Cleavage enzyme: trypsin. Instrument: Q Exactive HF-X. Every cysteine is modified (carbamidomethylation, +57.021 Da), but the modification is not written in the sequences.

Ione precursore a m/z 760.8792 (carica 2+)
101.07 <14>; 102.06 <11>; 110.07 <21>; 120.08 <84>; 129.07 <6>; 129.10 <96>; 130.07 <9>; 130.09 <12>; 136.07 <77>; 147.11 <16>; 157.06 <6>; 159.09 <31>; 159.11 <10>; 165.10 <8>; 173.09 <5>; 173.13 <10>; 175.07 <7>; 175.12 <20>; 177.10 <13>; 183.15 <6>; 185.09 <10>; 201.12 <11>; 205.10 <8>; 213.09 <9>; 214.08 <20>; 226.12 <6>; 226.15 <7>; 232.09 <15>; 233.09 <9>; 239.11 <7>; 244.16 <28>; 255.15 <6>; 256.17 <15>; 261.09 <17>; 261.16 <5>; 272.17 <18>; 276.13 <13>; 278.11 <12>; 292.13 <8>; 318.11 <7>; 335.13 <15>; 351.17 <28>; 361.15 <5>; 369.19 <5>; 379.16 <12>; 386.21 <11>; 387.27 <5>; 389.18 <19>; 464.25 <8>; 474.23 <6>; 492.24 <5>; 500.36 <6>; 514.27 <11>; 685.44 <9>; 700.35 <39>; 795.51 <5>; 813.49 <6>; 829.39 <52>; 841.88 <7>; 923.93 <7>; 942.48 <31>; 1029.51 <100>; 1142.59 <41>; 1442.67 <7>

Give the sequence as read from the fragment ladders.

Precursor m/z = 760.8792, charge = 2+, neutral mass = 1519.744 Da.

y ladder (C-terminus first), start = water + proton (19.018):
y1 175.12: +156.10 = R
y2 272.17: +97.05 = P
y3 386.21: +114.04 = N
y4 514.27: +128.06 = Q
y5 700.35: +186.08 = W
y6 829.39: +129.04 = E
y7 942.48: +113.09 = L/I
y8 1029.51: +87.03 = S
y9 1142.59: +113.08 = L/I
Beyond the last y ion, up to the whole peptide (MH+): 378.16 = a gap, not read here

b ions read from the N-terminal end; the starting point is a proton (1.007):
b2 175.07: +174.06 = a mass that would fit S + S
b3 232.09: +57.02 = G
b4 379.16: +147.07 = F
b5 492.24: +113.08 = L/I

Reading, N- to C-terminus: <gap 174.06>GFLSLEWQNPR (unresolved stretches are given as masses). Read L as L or I.

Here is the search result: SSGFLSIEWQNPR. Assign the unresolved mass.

SS weighs 174.064, for the gap of 174.06.
Whole peptide: calculated 1519.742 Da, measured 1519.744.

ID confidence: near certain
Fragment matches: {"immonium Q": 101.07, "immonium E": 102.06, "immonium F": 120.08, "b(2)-H2O": 157.06, "immonium W": 159.09, "int LS-CO": 173.13, "b(2)": 175.07, "y(1)": 175.12, "int GF-CO": 177.10, "int LS": 201.12, "int GF": 205.10, "b(3)-H2O": 214.08, "b(3)": 232.09, "y(2)-NH3": 255.15, "y(2)": 272.17, "int SGF": 292.13, "a(4)": 351.17, "b(4)-H2O": 361.15, "y(3)-NH3": 369.19, "b(4)": 379.16, "y(3)": 386.21, "a(5)": 464.25, "b(5)-H2O": 474.23, "b(5)": 492.24, "y(4)": 514.27, "y(5)": 700.35, "y(6)": 829.39, "y(7)": 942.48, "y(8)": 1029.51, "y(9)": 1142.59}